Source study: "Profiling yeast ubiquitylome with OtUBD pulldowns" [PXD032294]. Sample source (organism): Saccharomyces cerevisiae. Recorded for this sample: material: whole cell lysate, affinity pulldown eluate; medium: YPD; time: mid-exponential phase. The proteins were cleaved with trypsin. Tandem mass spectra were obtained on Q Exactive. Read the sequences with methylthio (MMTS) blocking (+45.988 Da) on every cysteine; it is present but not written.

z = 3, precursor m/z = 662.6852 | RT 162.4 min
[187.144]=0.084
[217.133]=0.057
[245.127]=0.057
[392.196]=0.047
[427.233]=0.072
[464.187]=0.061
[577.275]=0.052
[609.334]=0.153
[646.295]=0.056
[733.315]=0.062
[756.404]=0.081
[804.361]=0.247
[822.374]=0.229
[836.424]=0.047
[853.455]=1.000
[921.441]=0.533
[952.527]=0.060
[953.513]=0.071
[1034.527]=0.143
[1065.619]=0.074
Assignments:
mz,ion
245.127,y_2-NH3
392.196,internal-PFF
427.233,y_7++
464.187,b_5
577.275,b_6
609.334,y_5
646.295,b_7-H2O
756.404,y_6
804.361,b_9-H2O
822.374,b_9
836.424,y_7-NH3
853.455,y_7
921.441,b_10
952.527,y_8
1034.527,b_11
1065.619,y_9
Putative peptide: (pyro)-QHAGSLSSAVLVPFFLSSR (prob. 90%)
Modifications: cyclisation to pyroglutamate on the N-terminus; Molecular formula: C91H140N24O26; Theoretical neutral mass: 1985.0371 Da; Matched intensity: 91%; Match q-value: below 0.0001; Species: Saccharomyces cerevisiae; Measured neutral mass: 1985.034 Da; Order not shown by the fragments: Q1-S5, S7-A9, F15-R19